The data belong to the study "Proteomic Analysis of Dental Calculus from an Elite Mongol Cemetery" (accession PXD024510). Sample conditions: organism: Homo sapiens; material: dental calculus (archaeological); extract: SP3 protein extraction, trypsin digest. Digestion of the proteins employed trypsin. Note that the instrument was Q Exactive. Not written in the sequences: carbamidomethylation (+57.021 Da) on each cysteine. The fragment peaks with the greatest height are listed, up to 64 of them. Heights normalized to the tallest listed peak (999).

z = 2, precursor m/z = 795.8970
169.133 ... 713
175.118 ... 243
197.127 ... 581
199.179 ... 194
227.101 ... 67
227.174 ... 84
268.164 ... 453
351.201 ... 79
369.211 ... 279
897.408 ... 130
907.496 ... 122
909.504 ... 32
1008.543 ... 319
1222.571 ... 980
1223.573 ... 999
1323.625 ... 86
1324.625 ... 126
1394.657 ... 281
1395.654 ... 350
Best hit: PVATPEVYAQ(deam)MIDR
Est. probability: 70%
Other candidates: PVATPEVYAQ(deam)MLDR (confidence 20%); none of these (confidence 10%)
Peak identities under the best match:
  175.118 y1
  897.408 y7
  1222.571 y10
  1323.625 y11
  1394.657 y12
  197.127 b2
  268.164 b3
  369.211 b4
  351.201 b4-H2O
  169.133 a2
  227.101 int. PE
  1223.573 y10 iso1
  1324.625 y11 iso1
  1395.654 y12 iso1